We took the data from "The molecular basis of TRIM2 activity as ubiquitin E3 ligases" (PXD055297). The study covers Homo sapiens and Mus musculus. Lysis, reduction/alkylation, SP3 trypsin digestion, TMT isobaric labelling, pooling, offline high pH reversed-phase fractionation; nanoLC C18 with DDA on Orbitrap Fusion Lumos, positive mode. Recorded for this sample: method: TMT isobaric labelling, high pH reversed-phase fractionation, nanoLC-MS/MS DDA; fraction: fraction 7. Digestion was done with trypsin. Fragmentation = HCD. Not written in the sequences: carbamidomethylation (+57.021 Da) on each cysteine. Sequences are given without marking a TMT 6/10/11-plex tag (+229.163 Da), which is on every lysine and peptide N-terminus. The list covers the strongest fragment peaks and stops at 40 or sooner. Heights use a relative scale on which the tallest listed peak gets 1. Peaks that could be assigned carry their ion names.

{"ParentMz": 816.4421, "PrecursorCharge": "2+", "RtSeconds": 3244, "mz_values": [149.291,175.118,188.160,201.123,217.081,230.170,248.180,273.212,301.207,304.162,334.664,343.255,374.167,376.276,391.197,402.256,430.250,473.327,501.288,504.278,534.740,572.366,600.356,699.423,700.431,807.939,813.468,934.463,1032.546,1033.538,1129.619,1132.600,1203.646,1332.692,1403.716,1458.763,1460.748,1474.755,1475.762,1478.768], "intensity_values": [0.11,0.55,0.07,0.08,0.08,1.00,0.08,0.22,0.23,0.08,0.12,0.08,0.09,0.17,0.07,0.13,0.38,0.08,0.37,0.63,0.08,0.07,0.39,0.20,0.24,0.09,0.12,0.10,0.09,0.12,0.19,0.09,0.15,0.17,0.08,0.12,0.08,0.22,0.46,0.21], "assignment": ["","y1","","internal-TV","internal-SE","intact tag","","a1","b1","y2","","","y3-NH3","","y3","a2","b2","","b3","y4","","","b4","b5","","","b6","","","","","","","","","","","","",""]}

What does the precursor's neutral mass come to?
First m/z − 1.00728, then × 2: 1630.870 Da.

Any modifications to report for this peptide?
No, none.

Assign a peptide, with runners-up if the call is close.
AEAVVNTVDISER (confidence 99%)